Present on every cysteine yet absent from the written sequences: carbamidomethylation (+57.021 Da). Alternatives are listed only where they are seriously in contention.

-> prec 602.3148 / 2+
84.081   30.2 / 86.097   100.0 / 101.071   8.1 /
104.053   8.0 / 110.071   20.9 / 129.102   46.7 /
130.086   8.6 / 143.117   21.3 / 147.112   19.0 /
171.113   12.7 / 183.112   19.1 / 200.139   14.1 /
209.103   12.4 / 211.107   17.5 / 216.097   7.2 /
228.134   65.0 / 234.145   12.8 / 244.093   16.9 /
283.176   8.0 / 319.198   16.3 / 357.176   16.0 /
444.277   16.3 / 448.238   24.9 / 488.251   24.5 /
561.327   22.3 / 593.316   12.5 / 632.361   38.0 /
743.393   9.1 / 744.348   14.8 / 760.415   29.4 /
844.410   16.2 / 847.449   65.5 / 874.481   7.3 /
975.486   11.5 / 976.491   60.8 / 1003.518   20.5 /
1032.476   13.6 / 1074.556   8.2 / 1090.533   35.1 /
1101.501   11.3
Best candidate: QDISQALETAK [high, 99%]
Modifications: none; Elemental formula: C50H86N14O20; Bond coverage: 8 of 10; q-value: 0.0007; Measured neutral mass: 1202.615 Da; Residues the ladder does not order: Q1-D2, T9-A10
Ions assigned:
84.081 imm(K-NH3)
86.097 imm(L/I)
101.071 a1
129.102 y1-H2O
130.086 y1-NH3
147.112 y1
200.139 y2-H2O
216.097 a2
244.093 b2
319.198 y3
357.176 b3
448.238 y4
561.327 y5
593.316 precursor-H2O(2+)
632.361 y6
743.393 y7-NH3
760.415 y7
847.449 y8

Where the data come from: The digesting enzyme was trypsin. Spectra from Q Exactive HF, fragmentation method HCD.